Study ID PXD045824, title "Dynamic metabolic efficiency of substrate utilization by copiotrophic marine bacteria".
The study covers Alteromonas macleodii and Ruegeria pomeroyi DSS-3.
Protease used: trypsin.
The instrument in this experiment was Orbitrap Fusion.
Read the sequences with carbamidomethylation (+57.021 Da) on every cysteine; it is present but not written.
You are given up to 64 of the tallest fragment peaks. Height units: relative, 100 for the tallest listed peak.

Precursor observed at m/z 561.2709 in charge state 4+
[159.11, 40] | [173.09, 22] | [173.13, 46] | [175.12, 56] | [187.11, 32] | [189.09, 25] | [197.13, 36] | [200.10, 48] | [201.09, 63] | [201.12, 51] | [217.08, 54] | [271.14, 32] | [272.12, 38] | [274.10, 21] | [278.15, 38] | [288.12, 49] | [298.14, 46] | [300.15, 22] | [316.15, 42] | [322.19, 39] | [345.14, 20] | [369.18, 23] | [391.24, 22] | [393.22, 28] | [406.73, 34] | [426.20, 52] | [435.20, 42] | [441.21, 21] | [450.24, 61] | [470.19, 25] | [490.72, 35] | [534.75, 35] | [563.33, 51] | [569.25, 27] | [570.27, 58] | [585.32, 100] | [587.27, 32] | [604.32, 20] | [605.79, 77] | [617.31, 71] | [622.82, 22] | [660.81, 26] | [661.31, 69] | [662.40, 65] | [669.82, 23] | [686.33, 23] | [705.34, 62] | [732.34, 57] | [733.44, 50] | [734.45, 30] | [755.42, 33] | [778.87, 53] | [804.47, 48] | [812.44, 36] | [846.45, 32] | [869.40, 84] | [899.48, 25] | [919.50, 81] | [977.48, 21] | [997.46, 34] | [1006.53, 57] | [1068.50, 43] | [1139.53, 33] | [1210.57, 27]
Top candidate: VSEAAEVFAQAAAQHDSHAFR (0.99)
Mods: none
Calculated monoisotopic mass: 2241.0563 Da
Error: -0.8 ppm
Cleavages seen: 16 of 20
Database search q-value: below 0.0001
Protein: DUF4139 domain-containing protein (SPO3713, Q5LM51)
Order not fixed by the main ion series: V1-S2, A4-E6, S17-H18
Interpreted peaks:
[159.11, 40] [a2] | [173.09, 22] [EA-CO internal] | [173.13, 46] [?] | [175.12, 56] [y1] | [187.11, 32] [b2] | [189.09, 25] [SE-CO internal] | [197.13, 36] [?] | [200.10, 48] [AQ internal] | [201.09, 63] [EA internal] | [201.12, 51] [?] | [217.08, 54] [SE internal] | [271.14, 32] [AQA internal] | [272.12, 38] [EAA internal] | [274.10, 21] [?] | [278.15, 38] [?] | [288.12, 49] [SEA internal] | [298.14, 46] [b3-H2O] | [300.15, 22] [y5-H2O 2+] | [316.15, 42] [b3] | [322.19, 39] [y2] | [345.14, 20] [?] | [369.18, 23] [b4-H2O] | [391.24, 22] [?] | [393.22, 28] [y3] | [406.73, 34] [?] | [426.20, 52] [y7-H2O 2+] | [435.20, 42] [y7 2+] | [441.21, 21] [?] | [450.24, 61] [?] | [470.19, 25] [?] | [490.72, 35] [y8-NH3 2+] | [534.75, 35] [y9 2+] | [563.33, 51] [?] | [569.25, 27] [b6-H2O] | [570.27, 58] [y10 2+] | [585.32, 100] [?] | [587.27, 32] [b6] | [604.32, 20] [?] | [605.79, 77] [y11 2+] | [617.31, 71] [y5] | [622.82, 22] [?] | [660.81, 26] [y12-H2O 2+] | [661.31, 69] [y12-NH3 2+] | [662.40, 65] [?] | [669.82, 23] [y12 2+] | [686.33, 23] [b7] | [705.34, 62] [y13 2+] | [732.34, 57] [y6] | [733.44, 50] [?] | [734.45, 30] [?] | [755.42, 33] [?] | [778.87, 53] [y14 2+] | [804.47, 48] [?] | [812.44, 36] [?] | [846.45, 32] [?] | [869.40, 84] [y7] | [899.48, 25] [?] | [919.50, 81] [?] | [977.48, 21] [?] | [997.46, 34] [y8] | [1006.53, 57] [?] | [1068.50, 43] [y9] | [1139.53, 33] [y10] | [1210.57, 27] [y11]
Looks chimeric with: LSDAAVQIFR/2 at m/z 560.31, with b2 201.12, y4 563.33, y5 662.40, y6 733.44, y7 804.47, y8 919.50, y9 1006.53